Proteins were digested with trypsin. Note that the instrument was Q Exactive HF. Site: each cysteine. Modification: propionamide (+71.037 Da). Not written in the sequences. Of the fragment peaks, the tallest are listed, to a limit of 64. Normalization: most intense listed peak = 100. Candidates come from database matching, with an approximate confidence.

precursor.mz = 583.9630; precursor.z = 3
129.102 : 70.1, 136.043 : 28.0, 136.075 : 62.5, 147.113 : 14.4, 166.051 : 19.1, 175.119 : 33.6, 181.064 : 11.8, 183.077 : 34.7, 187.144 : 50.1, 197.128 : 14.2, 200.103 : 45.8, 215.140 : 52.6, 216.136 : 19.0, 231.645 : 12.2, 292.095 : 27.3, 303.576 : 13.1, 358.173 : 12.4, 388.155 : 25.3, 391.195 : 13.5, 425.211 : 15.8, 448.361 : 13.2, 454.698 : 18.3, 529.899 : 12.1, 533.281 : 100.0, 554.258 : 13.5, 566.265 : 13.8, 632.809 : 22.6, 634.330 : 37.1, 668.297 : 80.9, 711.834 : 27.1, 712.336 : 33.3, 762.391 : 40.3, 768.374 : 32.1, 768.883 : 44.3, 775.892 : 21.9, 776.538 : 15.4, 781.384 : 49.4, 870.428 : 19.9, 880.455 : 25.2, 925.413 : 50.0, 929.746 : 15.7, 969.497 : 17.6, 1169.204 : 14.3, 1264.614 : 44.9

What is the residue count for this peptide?
Length: 16 residues.

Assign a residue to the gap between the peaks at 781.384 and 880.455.
Observed difference: 99.071. Matching residue: valine (V). Residue mass: 99.068.

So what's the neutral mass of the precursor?
The calculation (m/z − 1.00728) × 3 returns 1748.867 Da.

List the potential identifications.
AQASKPASEVLNEYSR
Assignment confidence: 99%

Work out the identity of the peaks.
ion	m/z
b11-NH3++	533.281
y5+	668.297
Y immonium	136.075
y6+	781.384
b2+	200.103
y11+	1264.614
b2-NH3+	183.077
y1+	175.119
y7+	880.455
y11++	632.809
y14++	775.892
b9+	870.428
internal SK	216.136
b10+	969.497
y3+	425.211
y4+	554.258
y6++	391.195
b4+	358.173

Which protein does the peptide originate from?
Vesicle transport protein USE1 (USE1, F6QDZ3), residues 85 to 100.